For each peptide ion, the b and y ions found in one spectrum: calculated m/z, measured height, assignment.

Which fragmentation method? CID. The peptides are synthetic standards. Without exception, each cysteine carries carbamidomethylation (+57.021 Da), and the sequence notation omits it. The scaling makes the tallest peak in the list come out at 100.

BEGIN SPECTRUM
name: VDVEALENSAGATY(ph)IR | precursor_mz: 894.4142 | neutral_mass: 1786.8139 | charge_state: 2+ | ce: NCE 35
288.203, 12% "y(2)"
314.171, 8% "b(3)"
443.214, 5% "b(4)"
459.708, 1% "y(8)^2"
514.251, 15% "b(5)"
516.729, 1% "y(9)^2"
531.233, 42% "y(3)"
581.250, 8% "y(10)^2"
627.335, 27% "b(6)"
632.280, 61% "y(4)"
637.792, 5% "y(11)^2"
673.311, 6% "y(12)^2"
703.317, 35% "y(5)"
737.832, 13% "y(13)^2"
756.377, 34% "b(7)"
760.339, 100% "y(6)"
787.367, 73% "y(14)^2"
831.376, 70% "y(7)"
870.420, 25% "b(8)"
918.408, 43% "y(8)"
957.452, 20% "b(9)"
1028.490, 27% "b(10)"
1032.451, 54% "y(9)"
1085.511, 18% "b(11)"
1156.548, 28% "b(12)"
1161.494, 31% "y(10)"
1257.596, 24% "b(13)"
1274.578, 23% "y(11)"
1345.615, 13% "y(12)"
1474.657, 2% "y(13)"
1500.625, 10% "b(14)"
1613.709, 15% "b(15)"
END SPECTRUM

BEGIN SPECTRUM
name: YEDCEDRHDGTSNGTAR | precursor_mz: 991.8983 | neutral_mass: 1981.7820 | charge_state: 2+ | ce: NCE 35
347.204, 2% "y(3)"
404.225, 1% "y(4)"
508.231, 2% "y(10)^2"
518.268, 2% "y(5)"
568.171, 2% "b(4)"
586.282, 27% "y(11)^2"
605.300, 4% "y(6)"
643.795, 8% "y(12)^2"
706.348, 2% "y(7)"
763.369, 100% "y(8)"
788.332, 51% "y(14)^2"
812.240, 5% "b(6)"
845.845, 18% "y(15)^2"
878.396, 8% "y(9)"
910.367, 2% "y(16)^2"
968.341, 5% "b(7)"
1015.455, 14% "y(10)"
1105.400, 3% "b(8)"
1171.556, 5% "y(11)"
1220.427, 89% "b(9)"
1579.571, 2% "b(13)"
1808.678, 1% "b(16)"
END SPECTRUM

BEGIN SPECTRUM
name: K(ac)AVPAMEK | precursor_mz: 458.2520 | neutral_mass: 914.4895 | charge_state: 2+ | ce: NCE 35
147.113, 3% "y(1)"
242.150, 32% "b(2)"
276.155, 3% "y(2)"
341.218, 67% "b(3)"
407.196, 3% "y(3)"
438.271, 2% "b(4)"
478.233, 3% "y(4)"
509.308, 2% "b(5)"
575.286, 100% "y(5)"
640.349, 4% "b(6)"
674.354, 67% "y(6)"
745.391, 11% "y(7)"
769.391, 8% "b(7)"
END SPECTRUM

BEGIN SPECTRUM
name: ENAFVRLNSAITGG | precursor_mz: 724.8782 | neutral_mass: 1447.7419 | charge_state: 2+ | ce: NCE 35
234.108, 18% "y(3)"
244.093, 1% "b(2)"
315.130, 2% "b(3)"
347.193, 14% "y(4)"
418.230, 5% "y(5)"
462.198, 4% "b(4)"
472.751, 3% "b(8)^2"
494.283, 2% "y(10)^2"
505.262, 10% "y(6)"
516.267, 3% "b(9)^2"
551.786, 19% "b(10)^2"
561.267, 6% "b(5)"
567.817, 5% "y(11)^2"
603.336, 9% "y(12)^2"
608.328, 31% "b(11)^2"
619.305, 11% "y(7)"
658.852, 75% "b(12)^2"
660.357, 9% "y(13)^2"
687.362, 52% "b(13)^2"
717.368, 10% "b(6)"
732.389, 2% "y(8)"
830.452, 17% "b(7)"
888.490, 18% "y(9)"
944.495, 25% "b(8)"
987.558, 9% "y(10)"
1031.527, 18% "b(9)"
1102.564, 41% "b(10)"
1134.627, 2% "y(11)"
1215.648, 100% "b(11)"
END SPECTRUM

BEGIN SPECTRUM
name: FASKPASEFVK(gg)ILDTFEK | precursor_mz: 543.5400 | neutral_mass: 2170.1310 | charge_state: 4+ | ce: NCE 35
219.113, 11% "b(2)"
301.668, 1% "b(6)^2"
376.695, 3% "y(6)^2"
409.706, 4% "b(8)^2"
423.224, 3% "y(3)"
433.237, 2% "y(7)^2"
434.240, 2% "b(4)"
436.231, 9% "b(11)^3"
451.919, 2% "y(10)^3"
473.926, 23% "b(12)^3"
483.240, 5% "b(9)^2"
511.621, 12% "b(13)^3"
524.271, 15% "y(4)"
531.293, 1% "b(5)"
532.774, 5% "b(10)^2"
554.306, 11% "y(8)^2"
579.973, 3% "y(14)^3"
602.330, 5% "b(6)"
603.840, 9% "y(9)^2"
622.672, 2% "y(15)^3"
632.668, 2% "b(16)^3"
639.298, 30% "y(5)"
651.682, 100% "y(16)^3"
653.843, 6% "b(11)^2"
675.682, 31% "b(17)^3"
677.374, 14% "y(10)^2"
689.362, 2% "b(7)"
710.385, 11% "b(12)^2"
741.896, 1% "y(11)^2"
752.383, 29% "y(6)"
766.927, 2% "b(13)^2"
785.412, 2% "y(12)^2"
818.404, 6% "b(8)"
865.467, 12% "y(7)"
869.457, 26% "y(14)^2"
874.965, 1% "b(15)^2"
948.499, 1% "b(16)^2"
965.473, 4% "b(9)"
1064.541, 2% "b(10)"
END SPECTRUM

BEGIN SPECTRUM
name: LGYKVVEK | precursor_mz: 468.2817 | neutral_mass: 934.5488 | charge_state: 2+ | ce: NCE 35
147.113, 15% "y(1)"
171.113, 7% "b(2)"
276.155, 11% "y(2)"
301.697, 1% "y(5)^2"
334.176, 5% "b(3)"
375.224, 15% "y(3)"
383.229, 54% "y(6)^2"
395.229, 3% "b(7)^2"
411.740, 100% "y(7)^2"
462.271, 11% "b(4)"
474.292, 17% "y(4)"
561.340, 14% "b(5)"
602.387, 29% "y(5)"
660.408, 22% "b(6)"
765.451, 25% "y(6)"
789.451, 49% "b(7)"
822.472, 28% "y(7)"
END SPECTRUM

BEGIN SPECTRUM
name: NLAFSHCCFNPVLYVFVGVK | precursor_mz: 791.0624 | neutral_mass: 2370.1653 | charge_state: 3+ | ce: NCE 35
228.134, 2% "b(2)"
246.181, 1% "y(2)"
299.171, 3% "b(3)"
303.203, 9% "y(3)"
402.271, 9% "y(4)"
406.239, 1% "y(7)^2"
446.240, 3% "b(4)"
462.781, 2% "y(8)^2"
495.700, 2% "b(8)^2"
512.315, 4% "y(9)^2"
533.272, 2% "b(5)"
549.340, 19% "y(5)"
560.842, 74% "y(10)^2"
569.234, 6% "b(9)^2"
617.863, 30% "y(11)^2"
626.255, 62% "b(10)^2"
648.408, 24% "y(6)"
670.331, 13% "b(6)"
674.782, 47% "b(11)^2"
691.398, 8% "y(12)^2"
724.316, 94% "b(12)^2"
771.413, 7% "y(13)^2"
780.858, 68% "b(13)^2"
811.471, 100% "y(7)"
830.361, 4% "b(7)"
862.390, 17% "b(14)^2"
911.924, 9% "b(15)^2"
919.958, 5% "y(15)^2"
924.555, 100% "y(8)"
963.474, 13% "y(16)^2"
985.458, 19% "b(16)^2"
990.392, 9% "b(8)"
1023.624, 12% "y(9)"
1034.992, 25% "b(17)^2"
1037.008, 29% "y(17)^2"
1063.503, 21% "b(18)^2"
1072.526, 44% "y(18)^2"
1113.037, 10% "b(19)^2"
1120.677, 62% "y(10)"
1129.068, 2% "y(19)^2"
1137.460, 14% "b(9)"
1234.719, 14% "y(11)"
1251.503, 40% "b(10)"
1348.556, 1% "b(11)"
1447.625, 1% "b(12)"
END SPECTRUM

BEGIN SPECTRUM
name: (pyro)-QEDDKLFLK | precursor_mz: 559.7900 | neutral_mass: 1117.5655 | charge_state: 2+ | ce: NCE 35
241.082, 12% "b(2)"
260.197, 34% "y(2)"
260.678, 9% "y(4)^2"
324.726, 15% "y(5)^2"
356.109, 14% "b(3)"
382.239, 100% "y(6)^2"
407.265, 83% "y(3)"
439.753, 50% "y(7)^2"
471.136, 15% "b(4)"
504.274, 4% "y(8)^2"
520.349, 87% "y(4)"
599.231, 9% "b(5)"
648.444, 71% "y(5)"
712.315, 49% "b(6)"
763.471, 20% "y(6)"
859.383, 58% "b(7)"
878.498, 10% "y(7)"
972.467, 48% "b(8)"
END SPECTRUM

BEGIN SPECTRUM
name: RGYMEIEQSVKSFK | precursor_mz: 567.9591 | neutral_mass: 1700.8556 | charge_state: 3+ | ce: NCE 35
189.100, 2% "b(3)^2"
214.130, 1% "b(2)"
254.620, 1% "b(4)^2"
294.181, 7% "y(2)"
304.692, 3% "y(5)^2"
319.142, 3% "b(5)^2"
348.208, 6% "y(6)^2"
375.684, 5% "b(6)^2"
377.193, 7% "b(3)"
381.213, 22% "y(3)"
412.237, 17% "y(7)^2"
440.205, 12% "b(7)^2"
476.759, 12% "y(8)^2"
504.234, 13% "b(8)^2"
508.234, 26% "b(4)"
509.308, 27% "y(4)"
533.301, 37% "y(9)^2"
547.750, 34% "b(9)^2"
597.285, 6% "b(10)^2"
608.377, 23% "y(5)"
637.276, 100% "b(5)"
661.332, 9% "b(11)^2"
663.342, 11% "y(11)^2"
695.409, 69% "y(6)"
704.848, 13% "b(12)^2"
744.874, 12% "y(12)^2"
750.360, 70% "b(6)"
773.385, 9% "y(13)^2"
778.382, 37% "b(13)^2"
823.467, 32% "y(7)"
879.403, 42% "b(7)"
952.510, 19% "y(8)"
1007.461, 11% "b(8)"
1065.594, 2% "y(9)"
1094.494, 4% "b(9)"
1193.562, 11% "b(10)"
1194.636, 8% "y(10)"
END SPECTRUM

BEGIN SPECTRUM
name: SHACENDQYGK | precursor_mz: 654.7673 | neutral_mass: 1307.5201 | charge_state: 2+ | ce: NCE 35
204.134, 3% "y(2)"
225.098, 34% "b(2)"
296.135, 14% "b(3)"
367.198, 10% "y(3)"
456.166, 4% "b(4)"
495.256, 14% "y(4)"
542.722, 2% "y(9)^2"
553.204, 3% "b(9)^2"
581.715, 4% "b(10)^2"
585.209, 8% "b(5)"
610.283, 8% "y(5)"
611.251, 22% "y(10)^2"
699.252, 3% "b(6)"
724.326, 10% "y(6)"
814.278, 19% "b(7)"
853.369, 12% "y(7)"
942.337, 11% "b(8)"
1013.399, 44% "y(8)"
1084.436, 100% "y(9)"
1105.400, 17% "b(9)"
1162.422, 9% "b(10)"
END SPECTRUM

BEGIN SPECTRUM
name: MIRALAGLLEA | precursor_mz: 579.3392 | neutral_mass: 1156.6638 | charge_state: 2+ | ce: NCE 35
219.098, 10% "y(2)"
245.132, 2% "b(2)"
332.182, 15% "y(3)"
357.210, 1% "b(7)^2"
401.233, 9% "b(3)"
413.752, 10% "b(8)^2"
445.266, 3% "y(4)"
470.294, 36% "b(9)^2"
472.270, 4% "b(4)"
502.287, 11% "y(5)"
513.819, 4% "y(10)^2"
534.815, 100% "b(10)^2"
585.354, 9% "b(5)"
656.391, 23% "b(6)"
686.408, 2% "y(7)"
713.413, 6% "b(7)"
757.445, 6% "y(8)"
826.497, 68% "b(8)"
913.547, 5% "y(9)"
939.581, 65% "b(9)"
1026.631, 1% "y(10)"
END SPECTRUM

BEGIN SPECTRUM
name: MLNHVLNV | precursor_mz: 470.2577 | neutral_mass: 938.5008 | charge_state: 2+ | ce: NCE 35
232.129, 42% "y(2)"
245.132, 6% "b(2)"
345.213, 7% "y(3)"
354.697, 9% "b(6)^2"
359.175, 2% "b(3)"
404.737, 4% "y(7)^2"
411.718, 99% "b(7)^2"
444.282, 3% "y(4)"
496.234, 4% "b(4)"
581.341, 2% "y(5)"
595.302, 16% "b(5)"
695.383, 26% "y(6)"
708.386, 100% "b(6)"
808.468, 9% "y(7)"
822.429, 41% "b(7)"
END SPECTRUM

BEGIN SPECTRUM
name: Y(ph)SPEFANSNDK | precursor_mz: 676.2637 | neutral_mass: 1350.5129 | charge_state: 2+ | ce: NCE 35
331.069, 4% "b(2)"
376.183, 1% "y(3)"
463.215, 6% "y(4)"
511.233, 100% "y(9)^2"
554.749, 5% "y(10)^2"
557.164, 10% "b(4)"
577.258, 12% "y(5)"
648.295, 20% "y(6)"
704.233, 9% "b(5)"
775.270, 8% "b(6)"
795.363, 24% "y(7)"
889.313, 3% "b(7)"
924.406, 3% "y(8)"
1021.458, 26% "y(9)"
1090.388, 1% "b(9)"
1205.415, 2% "b(10)"
END SPECTRUM